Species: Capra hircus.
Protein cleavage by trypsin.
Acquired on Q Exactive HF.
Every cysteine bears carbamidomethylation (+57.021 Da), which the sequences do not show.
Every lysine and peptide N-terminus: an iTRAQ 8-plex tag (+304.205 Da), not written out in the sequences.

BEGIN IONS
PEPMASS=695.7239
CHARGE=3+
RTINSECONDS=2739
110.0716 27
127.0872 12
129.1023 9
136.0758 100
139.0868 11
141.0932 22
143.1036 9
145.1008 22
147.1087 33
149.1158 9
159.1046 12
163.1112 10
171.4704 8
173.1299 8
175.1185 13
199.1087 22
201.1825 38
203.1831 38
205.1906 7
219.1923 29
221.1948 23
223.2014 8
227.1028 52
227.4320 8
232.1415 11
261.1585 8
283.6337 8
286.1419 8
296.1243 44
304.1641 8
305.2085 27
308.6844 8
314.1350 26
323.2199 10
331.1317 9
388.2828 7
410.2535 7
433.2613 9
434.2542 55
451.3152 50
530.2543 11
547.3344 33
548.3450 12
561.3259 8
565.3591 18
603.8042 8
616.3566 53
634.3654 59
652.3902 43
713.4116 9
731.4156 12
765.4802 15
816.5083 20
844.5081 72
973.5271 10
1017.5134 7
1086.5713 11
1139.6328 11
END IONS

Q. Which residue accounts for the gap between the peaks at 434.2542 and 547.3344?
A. The distance between the peaks is 113.0802, which fits the residue mass of leucine or isoleucine (L/I), 113.0841.

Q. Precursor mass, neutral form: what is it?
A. By the relation M = (m/z − 1.00728) × 3, M is 2084.150 Da.

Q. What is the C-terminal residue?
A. Residue: lysine (K).

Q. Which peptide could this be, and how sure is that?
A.
1. ELSPLPESYLSNK (very strong, 99%)

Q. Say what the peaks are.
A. 136.0758 [imm. Y] | 844.5081 [b5] | 634.3654 [b3] | 434.2542 [b1] | 616.3566 [b3-H2O] | 227.1028 [int PE] | 451.3152 [y1] | 296.1243 [int PES-H2O] | 652.3902 [y3] | 547.3344 [b2] | 305.2085 [whole tag] | 314.1350 [int PES] | 199.1087 [int PE-CO] | 816.5083 [a5] | 565.3591 [y2] | 765.4802 [y4] | 548.3450 [y2-NH3] | 731.4156 [b4] | 1139.6328 [b8-H2O] | 713.4116 [b4-H2O]

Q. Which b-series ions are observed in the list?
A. b1, b2, b3, b4 and b5.